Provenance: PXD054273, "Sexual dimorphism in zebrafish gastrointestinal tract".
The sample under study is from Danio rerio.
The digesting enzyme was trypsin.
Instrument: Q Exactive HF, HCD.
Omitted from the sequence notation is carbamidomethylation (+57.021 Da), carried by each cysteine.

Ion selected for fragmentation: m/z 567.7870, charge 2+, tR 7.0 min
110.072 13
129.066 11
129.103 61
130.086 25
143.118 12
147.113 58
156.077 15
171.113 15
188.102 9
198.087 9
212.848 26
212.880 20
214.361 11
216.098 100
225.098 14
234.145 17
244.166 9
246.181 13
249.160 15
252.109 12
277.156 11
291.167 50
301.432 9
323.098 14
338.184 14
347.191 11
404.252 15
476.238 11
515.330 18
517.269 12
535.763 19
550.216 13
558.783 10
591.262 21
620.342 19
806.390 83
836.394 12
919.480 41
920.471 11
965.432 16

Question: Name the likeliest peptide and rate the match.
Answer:
1) TNISKDEAEK (very strong, 99%)

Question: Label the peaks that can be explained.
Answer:
216.098  b2
806.390  y7
129.103  y1-18
147.113  y1
919.480  y8
130.086  y1-17
591.262  y5
517.269  y9^2
476.238  y4
347.191  y3
558.783  precursor-18^2
198.087  b2-18
188.102  a2

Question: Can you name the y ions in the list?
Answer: y1, y3, y4, y5, y7, y8 and y9.

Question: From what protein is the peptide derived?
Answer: Large ribosomal subunit protein bL12m (mrpl12, X1WHQ5), residues 175 to 184.